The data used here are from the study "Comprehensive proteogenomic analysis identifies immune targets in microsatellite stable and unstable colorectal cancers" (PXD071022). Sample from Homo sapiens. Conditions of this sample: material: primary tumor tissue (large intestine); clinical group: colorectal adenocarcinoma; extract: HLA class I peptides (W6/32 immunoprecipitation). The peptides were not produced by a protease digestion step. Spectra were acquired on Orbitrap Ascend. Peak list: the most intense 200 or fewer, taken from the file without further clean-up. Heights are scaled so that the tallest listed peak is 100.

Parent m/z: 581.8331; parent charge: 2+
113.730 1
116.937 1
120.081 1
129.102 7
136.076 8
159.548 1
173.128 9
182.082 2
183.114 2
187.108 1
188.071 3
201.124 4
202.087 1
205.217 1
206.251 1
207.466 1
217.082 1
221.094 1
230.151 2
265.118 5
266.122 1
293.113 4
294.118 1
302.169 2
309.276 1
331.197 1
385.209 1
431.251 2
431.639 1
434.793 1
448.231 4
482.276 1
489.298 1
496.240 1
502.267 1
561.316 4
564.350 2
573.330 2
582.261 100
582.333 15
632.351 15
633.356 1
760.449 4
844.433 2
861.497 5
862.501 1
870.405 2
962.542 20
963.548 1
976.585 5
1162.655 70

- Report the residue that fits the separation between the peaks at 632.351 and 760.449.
  Taking the difference yields 128.098, in agreement with lysine (K), residue mass 128.095.

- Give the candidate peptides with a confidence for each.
  SITTKAISRW (99%)

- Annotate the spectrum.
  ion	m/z
y3	448.231
y4	561.316
y5	632.351
y6	760.449
y7	861.497
y7++	431.251
y8	962.542
b2	201.124
b3	302.169
b2-H2O	183.114
b4-H2O	385.209
a2	173.128
prec	1162.655
internal TTK	331.197
y5 isotope	633.356
y7 isotope	862.501
y8 isotope	963.548

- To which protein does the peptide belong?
  T-complex protein 1 subunit gamma (CCT3, P49368), residues 159 to 168.

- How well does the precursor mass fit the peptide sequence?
  A theoretical m/z of 581.8326 puts the error at +0.9 ppm.

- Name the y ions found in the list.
  y3, y4, y5, y6, y7 and y8.